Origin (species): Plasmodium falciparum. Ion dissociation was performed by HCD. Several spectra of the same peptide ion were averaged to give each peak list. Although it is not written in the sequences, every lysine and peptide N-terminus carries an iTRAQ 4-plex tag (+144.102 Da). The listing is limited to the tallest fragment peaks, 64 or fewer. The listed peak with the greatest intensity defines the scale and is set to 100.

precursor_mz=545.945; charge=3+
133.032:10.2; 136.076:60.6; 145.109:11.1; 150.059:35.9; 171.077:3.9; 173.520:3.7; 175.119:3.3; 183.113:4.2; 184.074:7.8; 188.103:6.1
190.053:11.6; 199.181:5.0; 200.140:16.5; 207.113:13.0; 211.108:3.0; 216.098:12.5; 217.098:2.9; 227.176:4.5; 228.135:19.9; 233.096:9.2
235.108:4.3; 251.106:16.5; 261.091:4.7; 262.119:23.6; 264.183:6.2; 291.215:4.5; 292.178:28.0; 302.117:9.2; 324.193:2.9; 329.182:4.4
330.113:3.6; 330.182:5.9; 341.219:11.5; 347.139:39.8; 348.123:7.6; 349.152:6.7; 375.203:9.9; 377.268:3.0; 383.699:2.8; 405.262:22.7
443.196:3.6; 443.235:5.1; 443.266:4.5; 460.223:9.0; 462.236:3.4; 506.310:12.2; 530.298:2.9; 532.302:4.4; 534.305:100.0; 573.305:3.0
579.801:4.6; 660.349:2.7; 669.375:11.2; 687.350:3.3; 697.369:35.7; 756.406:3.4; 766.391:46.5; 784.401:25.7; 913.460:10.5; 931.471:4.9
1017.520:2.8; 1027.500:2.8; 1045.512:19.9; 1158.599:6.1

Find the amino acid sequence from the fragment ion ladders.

The precursor, m/z 545.945 with charge state 3+, has neutral mass 1634.813 Da.

b ions in order from the N-terminus, measured from a proton (1.007):
b1 292.178: +291.171 = F with the terminal +144.10
b2 405.262: +113.084 = L/I
b3 534.305: +129.043 = E
b4 697.369: +163.064 = Y
b5 784.401: +87.032 = S
b6 931.471: +147.070 = F
b7 1045.512: +114.041 = N
b8 1158.599: +113.087 = L/I
Gap between the last b ion and the whole peptide (MH+, less water): 459.21 = a gap, left open

Sequence with mass gaps: FLEYSFNL(459.21 Da). I and L are not distinguished.

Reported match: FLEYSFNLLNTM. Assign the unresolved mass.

- LNTM: calculated 459.215, observed 459.21
The peptide's calculated mass is 1634.814 Da.

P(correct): 0.99
Interpreted peaks:
y1	150.06
y2	251.11
b1	292.18
b2	405.26
b3	534.31
b4	697.37
b5	784.40
b6	931.47
b7	1045.51
b8	1158.60
y2-H2O	233.10
y3-H2O	347.14
y3-NH3	348.12
y4-H2O	460.22
y5-H2O	573.31
y6-H2O	687.35
b5-H2O	766.39
b6-H2O	913.46
b7-H2O	1027.50
a1	264.18
a2	377.27
a3	506.31
a4	669.38
a5	756.41
a7	1017.52
int(NT-CO)	188.10
int(LL-CO)	199.18
int(NL-CO)	200.14
int(SF-CO)	207.11
int(NT)	216.10
int(SF-H2O)	217.10
int(LL)	227.18
int(NL)	228.14
int(SF)	235.11
int(FN)	262.12
int(LNT)	329.18
int(NLL)	341.22
int(SFN)	349.15
int(FNL)	375.20
int(SFNL)	462.24
Imm-Y	136.08
cleaved tag	145.11